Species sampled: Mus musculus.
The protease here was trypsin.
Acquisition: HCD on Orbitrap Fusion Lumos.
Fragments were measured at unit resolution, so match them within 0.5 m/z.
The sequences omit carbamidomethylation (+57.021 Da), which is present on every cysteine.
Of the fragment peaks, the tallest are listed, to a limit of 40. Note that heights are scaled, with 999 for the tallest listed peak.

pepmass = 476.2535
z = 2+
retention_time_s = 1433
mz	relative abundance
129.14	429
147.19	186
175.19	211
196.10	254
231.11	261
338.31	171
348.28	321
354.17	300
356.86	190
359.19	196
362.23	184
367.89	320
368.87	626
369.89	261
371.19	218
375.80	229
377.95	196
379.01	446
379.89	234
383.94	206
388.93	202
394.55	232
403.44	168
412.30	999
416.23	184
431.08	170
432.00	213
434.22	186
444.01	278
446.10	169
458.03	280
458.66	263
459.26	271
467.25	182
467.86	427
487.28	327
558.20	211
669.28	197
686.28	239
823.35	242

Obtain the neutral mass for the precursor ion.
Neutral mass: 950.492 Da; formula: (m/z − 1.00728) × 2.

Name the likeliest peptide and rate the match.
  KHQAPQDK [0.99]

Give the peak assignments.
129.14: y1-H2O
147.19: y1
412.30: y7²⁺
467.25: prec-H2O²⁺
487.28: y4
558.20: y5
669.28: y6-NH3
686.28: y6
823.35: y7